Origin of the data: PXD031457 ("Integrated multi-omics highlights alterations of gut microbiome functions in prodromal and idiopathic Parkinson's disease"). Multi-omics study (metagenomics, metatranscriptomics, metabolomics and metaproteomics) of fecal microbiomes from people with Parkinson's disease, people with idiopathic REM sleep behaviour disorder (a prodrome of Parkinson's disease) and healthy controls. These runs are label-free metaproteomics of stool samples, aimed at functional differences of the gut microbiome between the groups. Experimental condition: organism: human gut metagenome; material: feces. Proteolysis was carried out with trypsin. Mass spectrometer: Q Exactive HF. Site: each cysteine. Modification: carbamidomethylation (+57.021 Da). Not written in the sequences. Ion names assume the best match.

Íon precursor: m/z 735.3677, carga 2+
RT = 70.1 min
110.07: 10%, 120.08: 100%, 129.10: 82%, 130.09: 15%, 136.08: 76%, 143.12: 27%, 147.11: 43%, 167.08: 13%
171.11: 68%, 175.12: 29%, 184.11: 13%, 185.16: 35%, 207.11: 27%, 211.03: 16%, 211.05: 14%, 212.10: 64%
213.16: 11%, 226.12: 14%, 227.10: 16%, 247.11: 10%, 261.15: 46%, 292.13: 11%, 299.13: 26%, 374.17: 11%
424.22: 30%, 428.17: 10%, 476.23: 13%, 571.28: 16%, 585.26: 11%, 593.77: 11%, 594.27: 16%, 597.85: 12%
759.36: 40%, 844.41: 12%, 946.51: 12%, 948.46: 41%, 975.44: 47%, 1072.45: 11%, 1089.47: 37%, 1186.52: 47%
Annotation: 120.08 imm(F), 129.10 y1-H2O, 130.09 y1-NH3, 136.08 imm(Y), 143.12 a2, 147.11 y1, 171.11 b2, 184.11 int(PN-CO), 212.10 int(PN), 261.15 y2, 299.13 int(PNS), 424.22 y3, 428.17 int(PNSE), 571.28 y4, 585.26 y10-NH3²⁺, 593.77 y10²⁺, 759.36 y6, 975.44 y8, 1072.45 y9-NH3, 1089.47 y9, 1186.52 y10
ID: IGLPNSESTFYNK - 99%
PTMs: none
Chemical formula: C66H100N16O22
Precursor error: +0.7 ppm
Backbone bonds with an ion: 9 of 12
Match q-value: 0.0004
Neutral mass: 1468.721 Da